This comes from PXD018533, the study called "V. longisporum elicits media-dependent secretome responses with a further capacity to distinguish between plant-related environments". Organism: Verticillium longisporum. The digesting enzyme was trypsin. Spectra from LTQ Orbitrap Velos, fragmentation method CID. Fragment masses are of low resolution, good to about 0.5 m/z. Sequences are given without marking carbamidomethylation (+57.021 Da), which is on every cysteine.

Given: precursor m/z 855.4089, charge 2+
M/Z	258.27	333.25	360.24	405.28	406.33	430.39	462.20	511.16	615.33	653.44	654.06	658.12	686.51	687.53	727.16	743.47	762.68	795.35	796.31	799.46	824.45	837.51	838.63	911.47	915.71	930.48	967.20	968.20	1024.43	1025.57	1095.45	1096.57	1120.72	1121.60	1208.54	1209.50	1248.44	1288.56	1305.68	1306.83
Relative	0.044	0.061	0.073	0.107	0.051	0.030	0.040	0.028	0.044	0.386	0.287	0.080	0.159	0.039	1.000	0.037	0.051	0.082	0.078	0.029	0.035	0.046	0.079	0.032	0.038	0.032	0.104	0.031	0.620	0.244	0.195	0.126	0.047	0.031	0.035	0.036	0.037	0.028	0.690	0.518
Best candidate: WAFPLAGGDWFETGR
Assignment confidence: firm
Modified residues: none
Molecular formula: C82H108N20O21
Mass error: +2.0 ppm
Measured neutral mass: 1708.803 Da
Order not shown by the fragments: W1-A2, G8-D9, W10-F11, T13-R15
Peak identities:
258.27: b2
333.25: y3
405.28: b3
462.20: y4
615.33: b5
653.44: y12²⁺
658.12: a6
686.51: b6
687.53: b6+i
727.16: y13²⁺
743.47: b7
795.35: y6
967.20: y8
968.20: y8+i
1024.43: y9
1025.57: y9+i
1095.45: y10
1096.57: y10+i
1208.54: y11
1248.44: b11
1288.56: y12-NH3
1305.68: y12
1306.83: y12+i